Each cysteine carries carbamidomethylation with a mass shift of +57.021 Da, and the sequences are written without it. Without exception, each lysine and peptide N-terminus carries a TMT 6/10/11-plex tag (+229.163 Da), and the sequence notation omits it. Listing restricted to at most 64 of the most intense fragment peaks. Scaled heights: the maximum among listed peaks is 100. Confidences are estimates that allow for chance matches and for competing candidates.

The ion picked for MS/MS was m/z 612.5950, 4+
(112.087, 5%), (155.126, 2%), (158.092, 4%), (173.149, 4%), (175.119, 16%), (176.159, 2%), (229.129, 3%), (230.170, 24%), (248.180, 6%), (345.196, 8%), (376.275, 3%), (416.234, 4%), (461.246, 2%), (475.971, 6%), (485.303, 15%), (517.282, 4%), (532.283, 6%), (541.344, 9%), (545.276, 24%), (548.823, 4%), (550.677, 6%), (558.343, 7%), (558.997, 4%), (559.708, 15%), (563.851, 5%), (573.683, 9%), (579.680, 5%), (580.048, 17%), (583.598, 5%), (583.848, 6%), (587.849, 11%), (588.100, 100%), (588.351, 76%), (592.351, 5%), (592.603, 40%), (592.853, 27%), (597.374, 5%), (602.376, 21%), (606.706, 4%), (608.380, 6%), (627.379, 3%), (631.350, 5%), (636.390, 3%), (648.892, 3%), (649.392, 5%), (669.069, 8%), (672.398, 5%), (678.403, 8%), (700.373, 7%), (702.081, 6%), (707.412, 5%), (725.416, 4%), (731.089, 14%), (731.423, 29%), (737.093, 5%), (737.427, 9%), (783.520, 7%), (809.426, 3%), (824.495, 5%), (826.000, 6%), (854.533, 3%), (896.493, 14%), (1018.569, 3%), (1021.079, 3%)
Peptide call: DAEPPKKPVS[+79.9663]VAGSAAR
Probability correct: 99%
Mods: phosphorylation on S10 | Chemical formula: C96[13C]12H183N25[15N]3O33P | Mass error: -1.8 ppm | Intensity explained: 49% | Cleavages seen: 10 of 16 | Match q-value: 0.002 | Species: Chlamydomonas reinhardtii | Measured neutral mass: 2446.351 Da | Order not fixed by the main ion series: P4-K6, P8-V9, G13-A16
Fragment assignments: [(588.10, "p-H3PO4++++"), (588.35, "p-H3PO4++++ isotope"), (230.17, "tag ion"), (545.28, "b3"), (175.12, "y1"), (485.30, "b7+++"), (896.49, "y10-H3PO4"), (345.20, "b1"), (700.37, "y8-H3PO4"), (550.68, "b9+++"), (532.28, "y6"), (112.09, "R-NH3 immonium"), (631.35, "y7"), (517.28, "a3"), (158.09, "y1-NH3"), (416.23, "b2"), (548.82, "b6++"), (854.53, "y13-H3PO4++"), (229.13, "y2-NH3"), (627.38, "y11-H3PO4++"), (461.25, "y5")]

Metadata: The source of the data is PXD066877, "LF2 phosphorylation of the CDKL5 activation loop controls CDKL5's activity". The material is from Chlamydomonas reinhardtii. Sample conditions: method: TMT 6-plex, Q Exactive Plus. The digestion used trypsin. Fragmentation method: HCD.